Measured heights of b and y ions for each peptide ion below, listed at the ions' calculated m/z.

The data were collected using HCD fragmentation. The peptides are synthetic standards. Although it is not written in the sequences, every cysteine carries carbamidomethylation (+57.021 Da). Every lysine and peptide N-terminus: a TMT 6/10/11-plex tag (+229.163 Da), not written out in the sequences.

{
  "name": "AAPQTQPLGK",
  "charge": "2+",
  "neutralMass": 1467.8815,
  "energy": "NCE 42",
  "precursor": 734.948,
  "peakList": [[1168.689, 3, "y9"], [1097.652, 15, "y8"], [1036.599, 2, "b8"], [1000.599, 2, "y7"], [923.515, 1, "b7"], [872.540, 11, "y6"], [826.462, 18, "b6"], [771.493, 6, "y5"], [698.403, 13, "b5"], [643.434, 100, "y4"], [597.356, 15, "b4"], [549.329, 2, "y8^2"], [546.381, 9, "y3"], [469.297, 4, "b3"], [433.297, 40, "y2"], [376.276, 16, "y1"], [372.244, 77, "b2"], [301.207, 80, "b1"]]
}

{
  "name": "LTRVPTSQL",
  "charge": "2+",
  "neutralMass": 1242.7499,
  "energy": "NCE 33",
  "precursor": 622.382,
  "peakList": [[1112.662, 2, "b8"], [984.604, 3, "b7"], [901.510, 13, "y8"], [897.572, 2, "b6"], [800.462, 2, "y7"], [699.471, 9, "b4"], [644.361, 5, "y6"], [556.835, 100, "b8^2"], [545.293, 29, "y5"], [492.806, 20, "b7^2"], [449.290, 14, "b6^2"], [398.766, 5, "b5^2"], [350.239, 8, "b4^2"], [347.193, 10, "y3"], [343.254, 21, "b1"], [260.160, 13, "y2"], [132.102, 5, "y1"]]
}

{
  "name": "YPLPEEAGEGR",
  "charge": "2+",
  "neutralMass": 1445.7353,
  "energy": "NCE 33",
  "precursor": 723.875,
  "peakList": [[1272.631, 3, "b10"], [1215.609, 8, "b9"], [1086.567, 3, "b8"], [1054.516, 100, "y10"], [1029.545, 3, "b7"], [958.508, 11, "b6"], [957.464, 4, "y9"], [844.380, 26, "y8"], [829.466, 8, "b5"], [747.327, 2, "y7"], [618.284, 11, "y6"], [603.370, 23, "b3"], [527.762, 2, "y10^2"], [490.286, 4, "b2"], [489.242, 18, "y5"], [422.693, 4, "y8^2"], [418.204, 3, "y4"], [393.234, 85, "b1"], [232.140, 23, "y2"], [175.119, 5, "y1"]]
}

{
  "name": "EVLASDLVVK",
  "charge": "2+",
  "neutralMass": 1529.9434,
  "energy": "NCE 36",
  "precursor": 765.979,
  "peakList": [[1172.745, 24, "y9"], [1155.682, 27, "b9"], [1073.677, 39, "y8"], [1056.614, 60, "b8"], [960.593, 50, "y7"], [957.545, 46, "b7"], [889.556, 40, "y6"], [844.461, 97, "b6"], [802.524, 6, "y5"], [729.434, 20, "b5"], [687.497, 51, "y4"], [642.402, 40, "b4"], [574.413, 23, "y3"], [571.365, 71, "b3"], [475.344, 56, "y2"], [458.281, 74, "b2"], [376.276, 100, "y1"], [359.213, 79, "b1"]]
}

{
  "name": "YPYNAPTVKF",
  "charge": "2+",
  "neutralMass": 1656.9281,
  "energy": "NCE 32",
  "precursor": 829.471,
  "peakList": [[1265.709, 100, "y9"], [1168.656, 7, "y8"], [1135.599, 7, "b8"], [1036.530, 7, "b7"], [1005.593, 15, "y7"], [891.550, 19, "y6"], [838.430, 23, "b5"], [820.513, 72, "y5"], [767.393, 21, "b4"], [746.932, 24, "b9^2"], [723.460, 2, "y4"], [653.350, 7, "b3"], [633.358, 6, "y9^2"], [622.413, 7, "y3"], [523.344, 22, "y2"], [490.286, 5, "b2"], [393.234, 71, "b1"]]
}

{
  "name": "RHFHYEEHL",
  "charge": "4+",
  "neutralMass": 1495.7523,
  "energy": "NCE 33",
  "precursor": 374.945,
  "peakList": [[807.458, 3, "b4"], [690.309, 6, "y5"], [670.399, 10, "b3"], [614.807, 36, "b7^2"], [550.285, 61, "b6^2"], [527.246, 12, "y4"], [523.330, 6, "b2"], [487.722, 1, "y7^2"], [485.764, 27, "b5^2"], [455.893, 5, "b8^3"], [414.188, 2, "y6^2"], [410.207, 5, "b7^3"], [404.232, 100, "b4^2"], [398.203, 8, "y3"], [386.271, 18, "b1"], [367.193, 9, "b6^3"], [345.658, 3, "y5^2"], [335.703, 16, "b3^2"], [324.178, 1, "b5^3"], [269.824, 8, "b4^3"], [269.161, 32, "y2"], [262.169, 20, "b2^2"], [193.639, 7, "b1^2"], [132.102, 19, "y1"]]
}

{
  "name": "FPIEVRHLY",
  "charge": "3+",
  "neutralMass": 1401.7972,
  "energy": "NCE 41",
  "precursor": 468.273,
  "peakList": [[1026.573, 1, "y8"], [971.588, 3, "b6"], [929.520, 3, "y7"], [816.436, 13, "y6"], [815.486, 9, "b5"], [716.418, 24, "b4"], [687.394, 11, "y5"], [588.325, 3, "y4"], [587.375, 14, "b3"], [554.827, 2, "b7^2"], [486.297, 31, "b6^2"], [474.291, 7, "b2"], [432.224, 3, "y3"], [377.239, 100, "b1"], [295.165, 1, "y2"], [182.081, 8, "y1"]]
}

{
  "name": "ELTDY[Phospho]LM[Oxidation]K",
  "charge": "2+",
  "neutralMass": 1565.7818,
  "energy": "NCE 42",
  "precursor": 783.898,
  "peakList": [[1044.485, 7, "b6"], [931.401, 17, "b5"], [688.371, 71, "b4"], [636.395, 1, "y3"], [573.345, 15, "b3"], [523.311, 3, "y2"], [472.297, 39, "b2"], [376.276, 47, "y1"], [359.213, 100, "b1"]]
}

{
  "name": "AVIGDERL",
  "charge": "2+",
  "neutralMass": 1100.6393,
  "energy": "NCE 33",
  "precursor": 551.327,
  "peakList": [[814.451, 7, "b6"], [801.446, 5, "y7"], [702.378, 4, "y6"], [685.408, 100, "b5"], [589.294, 3, "y5"], [570.381, 5, "b4"], [513.360, 9, "b3"], [485.780, 11, "b7^2"], [417.246, 94, "y3"], [400.276, 14, "b2"], [301.207, 11, "b1"], [288.203, 10, "y2"]]
}

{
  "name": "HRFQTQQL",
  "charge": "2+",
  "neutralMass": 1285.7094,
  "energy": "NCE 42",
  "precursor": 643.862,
  "peakList": [[1027.563, 19, "b6"], [920.495, 23, "y7"], [899.505, 28, "b5"], [798.457, 17, "b4"], [670.399, 29, "b3"], [578.315, 34, "b7^2"], [514.285, 100, "b6^2"], [450.256, 45, "b5^2"], [399.732, 48, "b4^2"], [367.229, 60, "b1"], [260.160, 31, "y2"], [132.102, 35, "y1"]]
}